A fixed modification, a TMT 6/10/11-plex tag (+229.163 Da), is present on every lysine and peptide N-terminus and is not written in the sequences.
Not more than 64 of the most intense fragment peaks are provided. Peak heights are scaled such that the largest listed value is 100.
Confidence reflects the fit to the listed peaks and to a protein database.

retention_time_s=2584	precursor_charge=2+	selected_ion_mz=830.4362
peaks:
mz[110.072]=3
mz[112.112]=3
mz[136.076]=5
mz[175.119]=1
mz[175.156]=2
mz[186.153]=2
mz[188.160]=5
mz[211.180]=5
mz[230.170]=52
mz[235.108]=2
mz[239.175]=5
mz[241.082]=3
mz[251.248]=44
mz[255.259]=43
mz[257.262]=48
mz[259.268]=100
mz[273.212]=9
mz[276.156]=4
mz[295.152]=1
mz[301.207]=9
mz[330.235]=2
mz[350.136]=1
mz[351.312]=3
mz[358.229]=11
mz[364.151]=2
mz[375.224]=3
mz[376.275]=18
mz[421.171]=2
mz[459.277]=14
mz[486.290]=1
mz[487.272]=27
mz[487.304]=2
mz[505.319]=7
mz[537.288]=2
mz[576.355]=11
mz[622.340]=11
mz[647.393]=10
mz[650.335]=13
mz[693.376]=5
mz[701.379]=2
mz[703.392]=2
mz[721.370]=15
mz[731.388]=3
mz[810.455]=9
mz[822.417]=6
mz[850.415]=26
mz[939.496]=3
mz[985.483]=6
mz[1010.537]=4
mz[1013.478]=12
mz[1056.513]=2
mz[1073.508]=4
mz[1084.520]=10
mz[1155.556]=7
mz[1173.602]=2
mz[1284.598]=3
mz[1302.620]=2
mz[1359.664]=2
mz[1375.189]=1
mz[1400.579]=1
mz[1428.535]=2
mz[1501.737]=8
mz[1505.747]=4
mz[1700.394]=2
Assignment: AGEYAEYAAEK (99%)
Modifications: only the fixed ones | Formula: C69[13C]8H116N14[15N]2O24 | Calculated mass: 1658.8557 Da | Precursor error: +1.3 ppm | Explained intensity: 50% | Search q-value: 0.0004 | Protein match: Late embryogenesis abundant protein ECP63-like domain-containing protein (KIW84_031478, A0A9D4XRX4) | Protein positions: 230-240
Assigned peaks: tag ion 230.170, b3 487.272, b6 850.415, y1 376.275, b5 721.370, a3 459.277, b4 650.335, b7 1013.478, a4 622.340, y3 576.355, b2 358.229, y4 647.393, b8 1084.520, b1 301.207, a1 273.212, y5 810.455, y2 505.319, b9 1155.556, a7 985.483, a6 822.417, imm. Y 136.076, a5 693.376, y7 1010.537, y6 939.496, b10 1284.598, y10 1359.664, int EYA 364.151, y8 1173.602, a2 330.235, int GEYA 421.171, y2-H2O 487.304, int GEY 350.136

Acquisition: Organism: Lathyrus oleraceus subsp. oleraceus. Recorded for this sample: material: seed protein isolate. Peptides were produced with trypsin as the protease. These spectra were measured on Q Exactive.